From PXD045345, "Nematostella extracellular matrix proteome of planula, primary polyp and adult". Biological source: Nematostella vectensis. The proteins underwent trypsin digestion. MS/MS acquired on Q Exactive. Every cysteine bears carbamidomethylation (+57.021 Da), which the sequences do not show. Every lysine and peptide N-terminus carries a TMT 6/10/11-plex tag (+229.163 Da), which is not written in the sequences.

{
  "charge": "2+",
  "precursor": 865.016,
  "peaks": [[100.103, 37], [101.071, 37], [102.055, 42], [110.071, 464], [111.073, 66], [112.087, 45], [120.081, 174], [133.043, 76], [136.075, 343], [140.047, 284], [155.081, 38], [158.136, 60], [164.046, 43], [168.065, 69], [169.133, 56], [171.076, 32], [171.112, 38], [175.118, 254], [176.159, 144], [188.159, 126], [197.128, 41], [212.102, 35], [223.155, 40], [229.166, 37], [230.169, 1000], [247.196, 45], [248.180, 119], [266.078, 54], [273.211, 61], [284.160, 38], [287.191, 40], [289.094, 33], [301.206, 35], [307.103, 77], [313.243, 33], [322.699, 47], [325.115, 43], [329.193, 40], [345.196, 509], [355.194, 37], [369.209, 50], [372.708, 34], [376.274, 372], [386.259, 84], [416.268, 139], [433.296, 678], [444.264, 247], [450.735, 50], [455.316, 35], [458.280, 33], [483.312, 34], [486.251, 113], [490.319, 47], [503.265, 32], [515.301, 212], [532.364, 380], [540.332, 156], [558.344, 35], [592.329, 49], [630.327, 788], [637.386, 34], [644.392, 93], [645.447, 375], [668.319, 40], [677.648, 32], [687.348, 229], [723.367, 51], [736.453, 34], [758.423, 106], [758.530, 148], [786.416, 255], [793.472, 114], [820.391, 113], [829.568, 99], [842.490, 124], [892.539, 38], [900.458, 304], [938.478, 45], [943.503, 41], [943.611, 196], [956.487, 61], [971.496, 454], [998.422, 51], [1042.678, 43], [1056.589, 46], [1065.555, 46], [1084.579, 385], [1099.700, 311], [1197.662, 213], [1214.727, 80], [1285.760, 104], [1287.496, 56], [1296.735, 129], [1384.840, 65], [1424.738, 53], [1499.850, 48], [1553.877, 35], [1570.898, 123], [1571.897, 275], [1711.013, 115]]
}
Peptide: DVADGVNAILVGK - 0.99
Modified residues: only the fixed ones
Formula: C71[13C]8H135N17[15N]2O23
Theoretical neutral mass: 1728.0187 Da
Share of listed intensity explained: 59%
Bond coverage: 12 of 12
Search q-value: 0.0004
Protein match: Bardet-Biedl syndrome 2 protein homolog (NEMVEDRAFT_v1g235159, A7S9V7)
Species: Nematostella vectensis
Stretches of unproven order: none
Marked peaks: 171.112 = internal VA; 230.169 = whole tag; 345.196 = b1; 376.274 = y1; 416.268 = a2; 433.296 = y2; 444.264 = b2; 515.301 = b3; 532.364 = y3; 630.327 = b4; 645.447 = y4; 687.348 = b5; 758.423 = a6; 758.530 = y5; 786.416 = b6; 829.568 = y6; 900.458 = b7; 943.503 = a8; 943.611 = y7; 971.496 = b8; 1042.678 = y8; 1056.589 = a9; 1084.579 = b9; 1099.700 = y9; 1197.662 = b10; 1214.727 = y10; 1285.760 = y11; 1296.735 = b11; 1384.840 = y12